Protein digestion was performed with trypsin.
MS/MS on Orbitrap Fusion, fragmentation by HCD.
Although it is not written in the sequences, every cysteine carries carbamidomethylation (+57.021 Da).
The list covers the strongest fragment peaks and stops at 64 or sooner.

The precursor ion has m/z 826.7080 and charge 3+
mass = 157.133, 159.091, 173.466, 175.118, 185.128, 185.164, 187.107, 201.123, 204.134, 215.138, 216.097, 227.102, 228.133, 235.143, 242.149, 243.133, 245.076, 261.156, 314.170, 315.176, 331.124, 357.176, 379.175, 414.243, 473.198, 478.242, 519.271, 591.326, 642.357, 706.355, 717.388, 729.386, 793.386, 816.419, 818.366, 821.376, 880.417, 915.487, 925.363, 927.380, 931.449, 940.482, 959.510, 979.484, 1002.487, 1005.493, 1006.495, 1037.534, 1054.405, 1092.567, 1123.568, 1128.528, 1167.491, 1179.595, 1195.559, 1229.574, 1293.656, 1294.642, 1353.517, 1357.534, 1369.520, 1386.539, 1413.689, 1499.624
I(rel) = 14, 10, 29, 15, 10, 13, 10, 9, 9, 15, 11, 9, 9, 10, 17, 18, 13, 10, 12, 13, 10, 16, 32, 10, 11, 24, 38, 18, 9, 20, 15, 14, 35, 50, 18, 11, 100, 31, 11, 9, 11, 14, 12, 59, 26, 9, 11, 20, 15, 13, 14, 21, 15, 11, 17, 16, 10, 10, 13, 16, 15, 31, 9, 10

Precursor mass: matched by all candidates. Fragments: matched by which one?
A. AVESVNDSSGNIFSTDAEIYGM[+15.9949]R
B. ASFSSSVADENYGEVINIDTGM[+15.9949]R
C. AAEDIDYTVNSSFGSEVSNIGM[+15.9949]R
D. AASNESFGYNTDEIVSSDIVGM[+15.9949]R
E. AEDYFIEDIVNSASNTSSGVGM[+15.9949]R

Selected: D, AASNESFGYNTDEIVSSDIVGM[+15.9949]R.

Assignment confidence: almost certain
Fragment annotation: y1 175.118, y3-64 315.176, int SNE 331.124, y3 379.175, y4-64 414.243, b5 473.198, y4 478.242, y5 591.326, y6-64 642.357, y6 706.355, y7-64 729.386, y7 793.386, y8-64 816.419, y8 880.417, y9-64 915.487, b9 927.380, y9 979.484, y10 1092.567, b13-17 1369.520, b13 1386.539, b14 1499.624